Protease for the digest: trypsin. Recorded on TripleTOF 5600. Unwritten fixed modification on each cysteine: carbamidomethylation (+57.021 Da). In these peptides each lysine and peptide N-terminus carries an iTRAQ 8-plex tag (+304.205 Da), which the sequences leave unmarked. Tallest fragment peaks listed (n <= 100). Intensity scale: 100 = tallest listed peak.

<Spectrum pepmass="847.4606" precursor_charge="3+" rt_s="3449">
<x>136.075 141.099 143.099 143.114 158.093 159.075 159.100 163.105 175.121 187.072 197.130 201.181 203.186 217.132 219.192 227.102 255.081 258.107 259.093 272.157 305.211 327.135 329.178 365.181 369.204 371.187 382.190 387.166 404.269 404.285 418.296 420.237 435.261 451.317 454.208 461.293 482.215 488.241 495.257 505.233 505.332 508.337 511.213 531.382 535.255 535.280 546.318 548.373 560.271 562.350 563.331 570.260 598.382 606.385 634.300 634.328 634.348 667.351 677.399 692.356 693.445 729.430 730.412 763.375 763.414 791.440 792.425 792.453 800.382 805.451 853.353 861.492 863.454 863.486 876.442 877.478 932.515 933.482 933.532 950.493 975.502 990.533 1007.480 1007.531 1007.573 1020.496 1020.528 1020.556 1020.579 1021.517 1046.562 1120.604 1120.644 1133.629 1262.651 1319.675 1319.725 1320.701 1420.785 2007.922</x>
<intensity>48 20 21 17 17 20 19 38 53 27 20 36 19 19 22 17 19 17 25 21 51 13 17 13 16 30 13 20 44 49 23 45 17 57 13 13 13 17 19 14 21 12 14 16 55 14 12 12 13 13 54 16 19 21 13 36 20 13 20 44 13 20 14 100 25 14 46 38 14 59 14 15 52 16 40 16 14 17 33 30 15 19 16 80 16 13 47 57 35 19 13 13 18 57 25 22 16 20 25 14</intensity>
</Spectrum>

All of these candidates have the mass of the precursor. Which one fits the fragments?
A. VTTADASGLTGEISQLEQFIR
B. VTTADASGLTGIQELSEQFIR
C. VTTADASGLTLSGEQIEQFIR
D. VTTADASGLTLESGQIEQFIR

Option A. Number of matched b and y ions: 16 for A, 13 for B, 13 for C and 14 for D.

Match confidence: 99%
Marked peaks:
| m/z | ion |
|---|---|
| 158.09 | y1-NH3 |
| 175.12 | y1 |
| 305.21 | whole tag |
| 404.29 | b1 |
| 505.33 | b2 |
| 563.33 | y4 |
| 606.39 | b3 |
| 792.45 | b5 |
| 805.45 | y6 |
| 863.49 | b6 |
| 932.52 | b7-H2O |
| 933.53 | y7 |
| 950.49 | b7 |
| 1007.53 | b8 |
| 1020.56 | y8 |
| 1120.60 | b9 |
| 1133.63 | y9 |
| 1262.65 | y10 |
| 1319.68 | y11 |